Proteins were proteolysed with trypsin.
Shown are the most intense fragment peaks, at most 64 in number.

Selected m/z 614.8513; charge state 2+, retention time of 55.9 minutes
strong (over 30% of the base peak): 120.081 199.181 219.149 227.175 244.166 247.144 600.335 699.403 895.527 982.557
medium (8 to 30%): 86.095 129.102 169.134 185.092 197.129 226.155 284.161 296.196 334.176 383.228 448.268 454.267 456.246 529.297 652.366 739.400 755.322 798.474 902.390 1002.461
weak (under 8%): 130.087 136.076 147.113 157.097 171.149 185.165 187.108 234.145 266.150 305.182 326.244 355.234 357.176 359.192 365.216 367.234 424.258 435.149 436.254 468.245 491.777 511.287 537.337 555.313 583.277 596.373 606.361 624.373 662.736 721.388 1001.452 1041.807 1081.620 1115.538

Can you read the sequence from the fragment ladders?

Precursor: m/z 614.8513; charge: 2+; neutral mass: 1227.688 Da.

Beginning at water plus a proton (19.018), read the y ions from the C-terminus:
y1 147.113: +128.095 = K
y2 244.166: +97.053 = P
y3 359.192: +115.026 = D
y5 529.297: +170.105 = possibly A + V, or G + L/I
y6 600.335: +71.038 = A
y7 699.403: +99.068 = V
y8 798.474: +99.071 = V
y9 895.527: +97.053 = P
y10 982.557: +87.030 = S
y11 1081.620: +99.063 = V
Remainder from the last y ion to MH+: 147.08 = F

b ions: N-terminus first, starting mass one proton (1.007):
b2 247.144: +246.137 = possibly F + V
b3 334.176: +87.032 = S

Together the steps give FVSPVVA[170.105]DPK, with each open stretch written as its mass.

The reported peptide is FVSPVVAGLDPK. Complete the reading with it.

170.105: GL, 170.106 by calculation
Its calculated mass is 1227.686 Da, and the precursor gives 1227.688.

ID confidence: confident
Ion assignments: y1 = 147.113; y2 = 244.166; y3 = 359.192; y5 = 529.297; y6 = 600.335; y7 = 699.403; y8 = 798.474; y9 = 895.527; y9 2+ = 448.268; y10 = 982.557; y10 2+ = 491.777; y11 = 1081.620; b2 = 247.144; b3 = 334.176; y1-H2O = 129.102; y1-NH3 = 130.087; y2-H2O = 226.155; y4-H2O = 454.267; y5-H2O = 511.287; a2 = 219.149; internal SP-CO = 157.097; internal PV-CO = 169.134; internal SP = 185.092; internal VS = 187.108; internal PV = 197.129; internal VSP-H2O = 266.150; internal VSP = 284.161; internal PVV = 296.196; internal AGLD = 357.176; internal PVVA = 367.234; internal VSPV = 383.228; internal PVVAG = 424.258; internal PVVAGL = 537.337; imm. L/I = 86.095; imm. F = 120.081